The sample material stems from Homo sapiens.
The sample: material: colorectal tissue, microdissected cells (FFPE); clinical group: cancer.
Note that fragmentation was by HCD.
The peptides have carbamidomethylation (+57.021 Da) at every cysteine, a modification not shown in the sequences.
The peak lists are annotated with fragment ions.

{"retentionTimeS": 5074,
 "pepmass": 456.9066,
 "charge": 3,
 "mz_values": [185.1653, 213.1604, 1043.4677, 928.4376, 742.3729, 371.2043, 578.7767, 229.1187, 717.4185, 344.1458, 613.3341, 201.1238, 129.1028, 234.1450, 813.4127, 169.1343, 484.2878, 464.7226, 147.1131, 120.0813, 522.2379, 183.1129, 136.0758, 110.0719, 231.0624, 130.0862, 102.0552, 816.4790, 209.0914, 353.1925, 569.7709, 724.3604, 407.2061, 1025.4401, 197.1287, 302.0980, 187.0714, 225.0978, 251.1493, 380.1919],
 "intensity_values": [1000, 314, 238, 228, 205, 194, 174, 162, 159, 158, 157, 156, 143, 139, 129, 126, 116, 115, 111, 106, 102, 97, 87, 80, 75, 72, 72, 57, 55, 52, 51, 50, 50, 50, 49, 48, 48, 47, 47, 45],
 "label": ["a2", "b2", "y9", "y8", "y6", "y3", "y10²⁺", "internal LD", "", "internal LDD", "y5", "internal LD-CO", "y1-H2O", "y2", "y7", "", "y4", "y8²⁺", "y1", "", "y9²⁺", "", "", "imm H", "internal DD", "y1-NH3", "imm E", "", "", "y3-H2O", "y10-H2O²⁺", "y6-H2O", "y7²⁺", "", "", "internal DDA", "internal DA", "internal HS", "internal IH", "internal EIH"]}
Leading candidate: LVLDDAEEIHSK
Reliability: confident
Competing matches: -
Elemental formula: C59H97N15O22 | Matched intensity: 85% | From protein: Small nuclear ribonucleoprotein E (SNRPE, P62304) | Species: Homo sapiens | Observed mass: 1367.698 Da